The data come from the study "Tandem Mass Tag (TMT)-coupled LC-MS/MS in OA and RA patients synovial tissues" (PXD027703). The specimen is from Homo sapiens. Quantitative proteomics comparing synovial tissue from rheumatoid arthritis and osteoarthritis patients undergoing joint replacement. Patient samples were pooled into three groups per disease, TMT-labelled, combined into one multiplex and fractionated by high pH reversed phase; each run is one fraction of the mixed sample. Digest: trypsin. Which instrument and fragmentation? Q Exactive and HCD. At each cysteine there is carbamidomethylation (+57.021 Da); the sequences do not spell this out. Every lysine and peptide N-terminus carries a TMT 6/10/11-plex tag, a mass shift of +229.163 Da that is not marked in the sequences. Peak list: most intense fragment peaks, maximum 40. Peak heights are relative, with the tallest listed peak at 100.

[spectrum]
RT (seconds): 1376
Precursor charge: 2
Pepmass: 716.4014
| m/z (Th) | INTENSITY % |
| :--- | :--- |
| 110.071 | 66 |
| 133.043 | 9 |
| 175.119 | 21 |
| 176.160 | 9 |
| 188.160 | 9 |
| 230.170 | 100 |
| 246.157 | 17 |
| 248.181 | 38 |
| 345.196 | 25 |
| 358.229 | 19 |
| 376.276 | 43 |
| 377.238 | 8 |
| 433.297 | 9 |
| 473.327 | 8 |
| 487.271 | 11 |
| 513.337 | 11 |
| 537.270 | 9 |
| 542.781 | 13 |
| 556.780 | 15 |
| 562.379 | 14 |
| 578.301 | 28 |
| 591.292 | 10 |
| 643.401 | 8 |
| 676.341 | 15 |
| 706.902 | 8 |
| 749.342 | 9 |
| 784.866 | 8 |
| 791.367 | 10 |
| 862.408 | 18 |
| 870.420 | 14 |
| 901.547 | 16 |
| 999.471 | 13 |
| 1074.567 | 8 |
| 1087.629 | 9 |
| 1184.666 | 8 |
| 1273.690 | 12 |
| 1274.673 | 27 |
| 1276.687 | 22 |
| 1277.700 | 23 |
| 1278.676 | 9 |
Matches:
  DHQFLEGK [90%]
Modifications: only the fixed ones; Theoretical neutral mass: 1430.7924 Da; Intensity explained: 34%; Backbone bonds with an ion: 3 of 7; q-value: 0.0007; Observed mass: 1430.788 Da; Residues the ladder does not order: H2-E6
Annotated peaks:
ion	m/z
immonium H	110.071
whole tag	230.170
b1	345.196
y1	376.276
y2	433.297
y7	1087.629